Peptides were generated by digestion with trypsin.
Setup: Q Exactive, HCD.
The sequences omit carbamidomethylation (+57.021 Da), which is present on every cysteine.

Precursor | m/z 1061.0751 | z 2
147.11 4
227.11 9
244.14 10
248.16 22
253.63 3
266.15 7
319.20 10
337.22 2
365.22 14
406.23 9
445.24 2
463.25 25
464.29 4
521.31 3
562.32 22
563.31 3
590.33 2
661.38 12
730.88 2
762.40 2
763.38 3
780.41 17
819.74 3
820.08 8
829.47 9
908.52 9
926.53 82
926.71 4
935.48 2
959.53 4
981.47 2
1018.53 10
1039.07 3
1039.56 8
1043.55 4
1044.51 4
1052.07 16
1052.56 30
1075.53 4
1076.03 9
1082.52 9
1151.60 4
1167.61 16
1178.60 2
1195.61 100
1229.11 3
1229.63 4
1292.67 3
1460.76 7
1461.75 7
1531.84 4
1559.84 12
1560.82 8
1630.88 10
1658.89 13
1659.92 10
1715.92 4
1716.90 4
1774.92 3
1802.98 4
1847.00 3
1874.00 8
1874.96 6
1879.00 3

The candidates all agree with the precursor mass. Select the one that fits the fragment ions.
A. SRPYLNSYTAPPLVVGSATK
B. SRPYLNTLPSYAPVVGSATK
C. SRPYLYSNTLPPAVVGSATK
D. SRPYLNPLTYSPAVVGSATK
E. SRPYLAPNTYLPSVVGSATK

C, SRPYLYSNTLPPAVVGSATK. How many b and y ions does each candidate match? 18 for A, 18 for B, 22 for C, 18 for D and 16 for E.

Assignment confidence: 99%
Explained peaks: 147.11 [y1], 248.16 [y2], 319.20 [y3], 406.23 [y4], 463.25 [y5], 562.32 [y6], 661.38 [y7], 829.47 [y9], 926.53 [y10], 244.14 [b2], 780.41 [b6], 981.47 [b8], 1082.52 [b9], 1195.61 [b10], 1292.67 [b11], 1460.76 [b13], 730.88 [b13 2+], 1559.84 [b14], 1658.89 [b15], 1715.92 [b16], 1802.98 [b17], 1874.00 [b18], 445.24 [y5-H2O], 908.52 [y10-H2O], 227.11 [b2-NH3], 762.40 [b6-H2O], 763.38 [b6-NH3], 1178.60 [b10-NH3], 1167.61 [a10], 1052.07 [precursor-H2O 2+], 1052.56 [precursor-NH3 2+], 266.15 [internal-PPA], 365.22 [internal-PPAV], 464.29 [internal-PPAVV], 521.31 [internal-PPAVVG]